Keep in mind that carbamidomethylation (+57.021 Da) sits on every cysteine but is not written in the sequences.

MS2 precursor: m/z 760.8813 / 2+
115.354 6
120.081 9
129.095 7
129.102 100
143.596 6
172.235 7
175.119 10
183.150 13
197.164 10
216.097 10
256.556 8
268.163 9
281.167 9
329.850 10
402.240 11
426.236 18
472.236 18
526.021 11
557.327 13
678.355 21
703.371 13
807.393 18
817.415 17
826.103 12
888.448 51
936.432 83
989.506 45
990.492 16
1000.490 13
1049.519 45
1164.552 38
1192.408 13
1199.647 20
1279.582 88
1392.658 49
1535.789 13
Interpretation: KLDDIEEFENIR
ID confidence: very strong
Modified residues: none
Elemental formula: C66H105N17O24
Error: -2.5 ppm
Protein: Anaphase-promoting complex subunit CDC26 (CDC26, Q8NHZ8)
Protein positions: 12-23
Neutral mass: 1519.748 Da
Stretches of unproven order: N10-I11
Explained peaks:
175.119	y1
402.240	y3
678.355	y5
807.393	y6
936.432	y7
1049.519	y8
1164.552	y9
1279.582	y10
1392.658	y11
472.236	b4
990.492	b8
120.081	imm. F

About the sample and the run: The sample under study is from Homo sapiens. For these spectra the fragmentation method was HCD.